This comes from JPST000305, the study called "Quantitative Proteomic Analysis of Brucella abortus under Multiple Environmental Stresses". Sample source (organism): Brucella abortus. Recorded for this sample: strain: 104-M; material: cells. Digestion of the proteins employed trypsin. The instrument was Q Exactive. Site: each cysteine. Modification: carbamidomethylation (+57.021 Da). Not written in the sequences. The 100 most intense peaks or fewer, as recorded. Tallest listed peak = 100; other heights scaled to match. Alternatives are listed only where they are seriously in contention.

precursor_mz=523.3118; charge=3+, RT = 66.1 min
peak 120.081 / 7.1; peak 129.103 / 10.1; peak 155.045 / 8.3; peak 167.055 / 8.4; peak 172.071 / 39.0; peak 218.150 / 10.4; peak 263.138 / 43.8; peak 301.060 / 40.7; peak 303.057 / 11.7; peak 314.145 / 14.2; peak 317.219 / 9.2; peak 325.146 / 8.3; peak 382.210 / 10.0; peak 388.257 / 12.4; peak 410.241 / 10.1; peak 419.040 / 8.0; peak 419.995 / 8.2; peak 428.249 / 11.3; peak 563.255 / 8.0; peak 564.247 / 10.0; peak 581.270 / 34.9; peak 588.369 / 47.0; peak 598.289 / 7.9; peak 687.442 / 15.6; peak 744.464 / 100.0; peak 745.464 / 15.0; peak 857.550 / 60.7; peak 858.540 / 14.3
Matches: {"GNLGANAILGVSLAVAK": "confident"}
Theoretical neutral mass: 1566.9093 Da; Explained intensity: 67%; Bond coverage: 9 of 16; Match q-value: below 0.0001; Protein: Enolase (eno, Q57D07); Taxon: Brucella abortus
Interpreted peaks: 744.464 (y8), 857.550 (y9), 588.369 (y6), 172.071 (b2), 581.270 (b7-NH3), 687.442 (y7), 745.464 (y8 13C), 314.145 (internal GANA), 388.257 (y4), 218.150 (y2), 129.103 (y1-H2O), 317.219 (y3), 325.146 (b4-NH3), 155.045 (b2-NH3), 598.289 (b7)